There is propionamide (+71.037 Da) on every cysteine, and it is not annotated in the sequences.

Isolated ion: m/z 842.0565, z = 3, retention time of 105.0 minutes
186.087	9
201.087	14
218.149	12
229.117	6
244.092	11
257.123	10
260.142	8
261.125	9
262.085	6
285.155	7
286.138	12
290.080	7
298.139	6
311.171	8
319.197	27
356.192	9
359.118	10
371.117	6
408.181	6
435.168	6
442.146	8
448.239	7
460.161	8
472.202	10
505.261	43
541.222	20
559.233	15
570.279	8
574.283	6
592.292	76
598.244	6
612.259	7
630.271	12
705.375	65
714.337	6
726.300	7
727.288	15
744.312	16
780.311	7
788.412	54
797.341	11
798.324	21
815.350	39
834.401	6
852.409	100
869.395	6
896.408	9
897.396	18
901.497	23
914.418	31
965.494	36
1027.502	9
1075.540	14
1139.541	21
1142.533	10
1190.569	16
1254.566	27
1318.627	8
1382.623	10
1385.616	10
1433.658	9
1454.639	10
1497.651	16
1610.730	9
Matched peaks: {"186.087": "internal-AN", "201.087": "b2", "218.149": "y2", "229.117": "internal-LD", "244.092": "internal-DGA", "257.123": "internal-ANA", "261.125": "internal-IM[Oxidation]", "262.085": "internal-DC-CO", "285.155": "internal-VAN", "286.138": "internal-DVA", "290.080": "internal-DC", "319.197": "y3", "356.192": "internal-VANA", "359.118": "internal-DGAD", "435.168": "internal-CIM[Oxidation]", "448.239": "y4", "460.161": "b5", "505.261": "y5", "541.222": "b6-H2O", "559.233": "b6", "570.279": "y10++", "574.283": "y6-H2O", "592.292": "y6", "612.259": "b7-H2O", "630.271": "b7", "705.375": "y7", "726.300": "b8-H2O", "727.288": "b8-NH3", "744.312": "b8", "788.412": "y8-CH4SO", "797.341": "b9-H2O", "798.324": "b9-NH3", "815.350": "b9", "834.401": "y8-H2O", "852.409": "y8", "896.408": "b10-H2O", "897.396": "b10-NH3", "901.497": "y9-CH4SO", "914.418": "b10", "965.494": "y9", "1027.502": "b11", "1075.540": "y10-CH4SO", "1139.541": "y10", "1142.533": "b12", "1190.569": "y11-CH4SO", "1254.566": "y11", "1318.627": "y13-CH4SO", "1382.623": "y13", "1385.616": "b15", "1433.658": "y14-CH4SO", "1497.651": "y14", "1610.730": "y15"}
Rank 1: AEGSDVANAVLDGADCIM[Oxidation]LSGETAK
Match confidence: almost certain
Mods: oxidation on M18 | Chemical formula: C102H170N28O42S2 | Precursor mass error: +0.3 ppm | Explained intensity: 92% | Bonds covered: 19 of 24 | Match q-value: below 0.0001 | Source protein: Pyruvate kinase PKM (PKM, P14618) | Species: Homo sapiens | Measured neutral mass: 2523.148 Da | Order not fixed by the main ion series: A1-E2, G3-D5, G13-A14, A24-K25

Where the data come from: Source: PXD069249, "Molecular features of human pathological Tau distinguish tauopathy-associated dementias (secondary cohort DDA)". The sample was taken from Homo sapiens. The sample: material: brain tissue, Brodmann area 39; extract: sarkosyl-insoluble fraction; clinical group: corticobasal degeneration. Digestion: trypsin. Fragmentation was carried out by HCD, with Q Exactive HF as the instrument.